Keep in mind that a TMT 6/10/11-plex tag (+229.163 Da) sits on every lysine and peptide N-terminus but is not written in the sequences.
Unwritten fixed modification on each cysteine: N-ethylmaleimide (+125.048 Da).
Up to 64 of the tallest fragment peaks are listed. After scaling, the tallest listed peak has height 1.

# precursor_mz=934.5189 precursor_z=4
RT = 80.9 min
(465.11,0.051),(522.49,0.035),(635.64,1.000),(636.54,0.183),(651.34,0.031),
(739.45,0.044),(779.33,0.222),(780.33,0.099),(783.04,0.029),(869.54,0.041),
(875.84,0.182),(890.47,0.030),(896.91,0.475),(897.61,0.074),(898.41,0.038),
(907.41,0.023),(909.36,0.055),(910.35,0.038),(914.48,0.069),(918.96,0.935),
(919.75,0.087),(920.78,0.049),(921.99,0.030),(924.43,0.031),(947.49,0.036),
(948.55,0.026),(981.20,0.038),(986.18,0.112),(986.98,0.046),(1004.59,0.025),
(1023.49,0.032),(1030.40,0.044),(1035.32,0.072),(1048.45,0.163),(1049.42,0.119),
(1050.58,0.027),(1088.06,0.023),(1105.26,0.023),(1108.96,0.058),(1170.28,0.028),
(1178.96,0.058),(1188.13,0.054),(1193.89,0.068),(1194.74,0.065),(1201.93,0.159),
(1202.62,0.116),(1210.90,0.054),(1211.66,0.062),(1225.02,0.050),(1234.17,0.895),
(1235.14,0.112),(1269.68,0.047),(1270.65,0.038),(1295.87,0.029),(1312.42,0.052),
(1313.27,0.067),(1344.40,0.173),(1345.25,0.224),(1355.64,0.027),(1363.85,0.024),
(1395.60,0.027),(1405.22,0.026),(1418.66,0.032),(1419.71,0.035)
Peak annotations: 635.64: y9^2+, 651.34: b3, 779.33: b4, 780.33: b4 13C, 896.91: y20^3+, 947.49: b6, 948.55: b6 13C, 1035.32: y14^2+, 1048.45: b7, 1049.42: b7 13C, 1201.93: y17-H2O^2+, 1202.62: b9, 1210.90: y17^2+, 1269.68: y9, 1270.65: y9 13C, 1295.87: y19^2+, 1344.40: y20^2+, 1355.64: b11-NH3
Best match: EEYQPATPGLGM(ox)FVEVKDPEDKVILAR (prob. 0.99)
Formula: C160[13C]12H275N36[15N]3O50S
Mass error: +6.8 ppm
Explained intensity: 40%
Protein: Transmembrane emp24 domain-containing protein 9 (Tmed9, Q99KF1)
Residues: 74-100
Precursor neutral mass: 3734.046 Da
Residues the ladder does not order: E1-Y3, P5-A6, G11-F13, V14-D18, P19-R27

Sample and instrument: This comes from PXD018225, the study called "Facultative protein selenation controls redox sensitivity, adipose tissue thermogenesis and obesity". Sample species: Mus musculus. The study developed a mass spectrometric method to detect selenium incorporated into proteins in place of sulfur, focusing on thermogenic adipose tissue in mice. It examined facultative selenocysteine incorporation at cysteine sites such as UCP1 C253 and the effect of dietary selenium supplementation. The proteins underwent trypsin digestion. Instrument used: LTQ Orbitrap Velos. Fragmentation used: CID. Fragment m/z values are accurate only to about 0.5.